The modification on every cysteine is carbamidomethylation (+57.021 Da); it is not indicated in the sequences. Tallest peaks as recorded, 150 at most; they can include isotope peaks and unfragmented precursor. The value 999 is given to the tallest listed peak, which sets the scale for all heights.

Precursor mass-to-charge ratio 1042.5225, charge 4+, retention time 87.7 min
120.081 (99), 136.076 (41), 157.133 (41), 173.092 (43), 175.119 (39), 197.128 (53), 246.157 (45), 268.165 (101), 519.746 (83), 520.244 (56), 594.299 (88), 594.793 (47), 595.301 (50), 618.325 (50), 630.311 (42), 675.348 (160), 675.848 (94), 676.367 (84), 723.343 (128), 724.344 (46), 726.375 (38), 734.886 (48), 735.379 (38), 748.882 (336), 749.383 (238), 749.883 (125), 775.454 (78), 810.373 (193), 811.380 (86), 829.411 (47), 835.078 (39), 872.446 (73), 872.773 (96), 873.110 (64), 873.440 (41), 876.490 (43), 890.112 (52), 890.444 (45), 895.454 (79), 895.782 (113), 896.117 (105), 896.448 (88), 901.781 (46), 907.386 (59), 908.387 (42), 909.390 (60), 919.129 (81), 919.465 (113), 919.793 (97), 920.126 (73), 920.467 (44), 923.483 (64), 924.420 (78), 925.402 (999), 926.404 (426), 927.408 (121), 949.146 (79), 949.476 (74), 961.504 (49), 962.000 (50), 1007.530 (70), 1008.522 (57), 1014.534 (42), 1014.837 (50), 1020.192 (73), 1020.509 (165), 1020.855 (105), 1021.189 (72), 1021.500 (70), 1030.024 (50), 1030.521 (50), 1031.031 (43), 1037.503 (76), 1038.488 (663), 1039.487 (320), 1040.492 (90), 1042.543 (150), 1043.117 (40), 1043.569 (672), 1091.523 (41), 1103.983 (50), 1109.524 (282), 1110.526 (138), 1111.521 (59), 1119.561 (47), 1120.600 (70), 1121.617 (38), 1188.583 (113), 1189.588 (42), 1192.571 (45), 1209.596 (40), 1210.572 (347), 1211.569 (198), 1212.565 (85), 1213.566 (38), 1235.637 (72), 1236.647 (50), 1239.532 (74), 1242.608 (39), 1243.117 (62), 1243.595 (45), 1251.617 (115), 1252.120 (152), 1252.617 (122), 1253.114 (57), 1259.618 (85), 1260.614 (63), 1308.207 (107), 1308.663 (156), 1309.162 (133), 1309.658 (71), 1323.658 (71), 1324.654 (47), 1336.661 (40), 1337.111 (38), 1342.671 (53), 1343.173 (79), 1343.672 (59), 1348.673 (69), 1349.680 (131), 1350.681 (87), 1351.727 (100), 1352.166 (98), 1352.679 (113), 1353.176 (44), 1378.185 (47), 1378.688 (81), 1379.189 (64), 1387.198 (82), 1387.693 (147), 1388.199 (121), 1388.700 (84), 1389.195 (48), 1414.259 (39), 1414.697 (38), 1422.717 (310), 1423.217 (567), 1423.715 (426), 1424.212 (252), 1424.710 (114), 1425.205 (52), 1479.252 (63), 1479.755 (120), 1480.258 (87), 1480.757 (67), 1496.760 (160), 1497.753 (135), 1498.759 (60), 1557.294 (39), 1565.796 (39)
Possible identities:
1. AALPSHVVTMLDNFPTNLHPMSQLSAAITALN[Deamidated]SESNFAR - near certain
Modified residues: deamidation on N32
Elemental formula: C182H288N50O58S2
Calculated monoisotopic mass: 4166.0565 Da
Precursor error: +1.1 ppm
Protein: Citrate synthase, mitochondrial (Cs, Q9CZU6)
Residues: 145-183
Taxon: Mus musculus
Residues whose order the peaks leave open: A1-V7, P15-L18, P20-Q23, S25-A26, S35-F37
Annotated peaks: 175.119 (y1), 246.157 (y2), 594.299 (y5), 723.343 (y6), 810.373 (y7), 925.402 (y8), 1038.488 (y9), 519.746 (y9(2+)), 1109.524 (y10), 1210.572 (y11), 1323.658 (y12), 676.367 (b7), 775.454 (b8), 876.490 (b9), 1007.530 (b10), 1120.600 (b11), 1235.637 (b12), 618.325 (b12(2+)), 1349.680 (b13), 675.348 (b13(2+)), 1496.760 (b14), 748.882 (b14(2+)), 961.504 (b18(2+)), 1030.024 (b19(2+)), 1251.617 (b23(2+)), 872.446 (b24(3+)), 1387.198 (b26(2+)), 1422.717 (b27(2+)), 1479.252 (b28(2+)), 1020.192 (b29(3+)), 907.386 (y8-H2O), 1091.523 (y10-H2O), 1192.571 (y11-H2O), 1021.500 (b19-NH3(2+)), 1242.608 (b23-H2O(2+)), 1342.671 (b25-H2O(2+)), 1378.185 (b26-H2O(2+)), 173.092 (internal-TA), 120.081 (imm F), 520.244 (y9(2+) iso1), 595.301 (y5 iso1), 675.848 (b13(2+) iso1), 724.344 (y6 iso1), 749.383 (b14(2+) iso1), 749.883 (b14(2+) iso2), 811.380 (y7 iso1), 872.773 (b24(3+) iso1), 873.110 (b24(3+) iso2), 873.440 (b24(3+) iso3), 908.387 (y8-H2O iso1), 926.404 (y8 iso1), 927.408 (y8 iso2), 962.000 (b18(2+) iso1), 1030.521 (b19(2+) iso1), 1031.031 (b19(2+) iso2), 1039.487 (y9 iso1), 1040.492 (y9 iso2), 1110.526 (y10 iso1), 1111.521 (y10 iso2), 1211.569 (y11 iso1), 1212.565 (y11 iso2), 1213.566 (y11 iso3), 1236.647 (b12 iso1), 1243.117 (b23-H2O(2+) iso1), 1252.120 (b23(2+) iso1), 1252.617 (b23(2+) iso2), 1253.114 (b23(2+) iso3), 1324.654 (y12 iso1), 1343.173 (b25-H2O(2+) iso1), 1343.672 (b25-H2O(2+) iso2), 1350.681 (b13 iso1), 1378.688 (b26-H2O(2+) iso1), 1379.189 (b26-H2O(2+) iso2), 1387.693 (b26(2+) iso1), 1388.199 (b26(2+) iso2), 1388.700 (b26(2+) iso3), 1423.217 (b27(2+) iso1), 1423.715 (b27(2+) iso2), 1424.212 (b27(2+) iso3), 1479.755 (b28(2+) iso1), 1480.258 (b28(2+) iso2), 1480.757 (b28(2+) iso3), 1497.753 (b14 iso1), 1498.759 (b14 iso2)

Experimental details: Sample organism: Mus musculus. Sample conditions: material: primary myoblasts; genotype: floxed control (Tnf flox); time: 2 days differentiation; extract: cytoplasmic protein fraction. The digestion used trypsin. Spectra from Orbitrap Exploris 480, fragmentation method HCD.